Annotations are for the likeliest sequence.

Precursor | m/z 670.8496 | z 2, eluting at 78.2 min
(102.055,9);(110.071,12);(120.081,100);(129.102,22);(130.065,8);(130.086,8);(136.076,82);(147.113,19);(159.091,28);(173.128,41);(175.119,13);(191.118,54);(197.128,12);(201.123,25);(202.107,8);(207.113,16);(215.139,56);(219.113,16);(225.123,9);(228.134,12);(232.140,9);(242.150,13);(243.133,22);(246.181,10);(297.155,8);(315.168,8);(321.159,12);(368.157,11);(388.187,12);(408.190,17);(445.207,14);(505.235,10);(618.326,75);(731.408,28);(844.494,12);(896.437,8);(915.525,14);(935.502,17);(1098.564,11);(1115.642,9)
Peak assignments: {"147.113": "y1 +K", "321.159": "y2 +C[+71.0371]", "408.190": "y3 +S", "618.326": "y5 +PL", "731.408": "y6 +L", "935.502": "y8 +GF", "1098.564": "y9 +Y", "243.133": "b2 +EL", "129.102": "y1-H2O", "130.086": "y1-NH3", "225.123": "b2-H2O", "388.187": "b3-H2O", "445.207": "b4-H2O", "102.055": "a1", "215.139": "a2", "173.128": "int LS-CO", "201.123": "int LS", "368.157": "int YGF", "120.081": "imm. F", "136.076": "imm. Y"}
Possible peptides:
- ELYGFLPLSC[+71.0371]K (90%)
Mods: propionamide on C10; Bonds covered: 7 of 10; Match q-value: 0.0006; Protein: Propionyl-CoA carboxylase beta chain, mitochondrial (Esi_0006_0178, D8LQL0); Order taken from the database: E1-L2, G4-F5, P7-L8

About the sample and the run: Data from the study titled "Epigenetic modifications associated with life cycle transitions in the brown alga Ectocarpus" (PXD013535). The sample is from Ectocarpus siliculosus. The sample: strain: Ec32; material: histones from isolated nuclei; extract: acid-extracted histones, SDS-PAGE gel band, protease digest. Enzymatic digestion was performed using trypsin. Acquisition: HCD on Q Exactive HF-X.